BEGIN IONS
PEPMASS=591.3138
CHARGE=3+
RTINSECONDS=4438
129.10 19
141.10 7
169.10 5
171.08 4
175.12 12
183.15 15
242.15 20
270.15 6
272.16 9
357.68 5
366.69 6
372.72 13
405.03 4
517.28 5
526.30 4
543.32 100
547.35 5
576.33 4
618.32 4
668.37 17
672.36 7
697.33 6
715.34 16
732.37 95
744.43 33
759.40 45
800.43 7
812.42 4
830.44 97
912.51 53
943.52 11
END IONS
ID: KM[Oxidation]IGATNPLASEPGTIR (strong)
Mass error: -5.8 ppm; Matched intensity: 72%; Backbone bonds with an ion: 9 of 16; Measured neutral mass: 1770.920 Da; Order taken from the database: K1-A5, P13-I16
Annotation: 175.12 = y1, 543.32 = y5, 272.16 = y5++, 672.36 = y6, 759.40 = y7, 830.44 = y8, 943.52 = y9, 517.28 = b5, 618.32 = b6, 732.37 = b7, 366.69 = b7++, 526.30 = y5-NH3, 812.42 = y8-H2O, 668.37 = b7-CH4SO, 715.34 = b7-NH3, 357.68 = b7-H2O++, 242.15 = internal IGA

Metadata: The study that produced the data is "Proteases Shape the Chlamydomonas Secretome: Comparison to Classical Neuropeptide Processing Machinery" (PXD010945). organism=Chlamydomonas reinhardtii. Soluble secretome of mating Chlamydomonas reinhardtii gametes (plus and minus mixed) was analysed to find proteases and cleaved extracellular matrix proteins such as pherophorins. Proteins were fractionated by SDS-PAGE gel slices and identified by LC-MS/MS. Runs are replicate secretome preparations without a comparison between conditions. Sample conditions: material: soluble secretome of mating gametes; extract: SDS-PAGE gel slice, tryptic digest. Digestion enzyme: trypsin. The spectra were recorded on Orbitrap Fusion.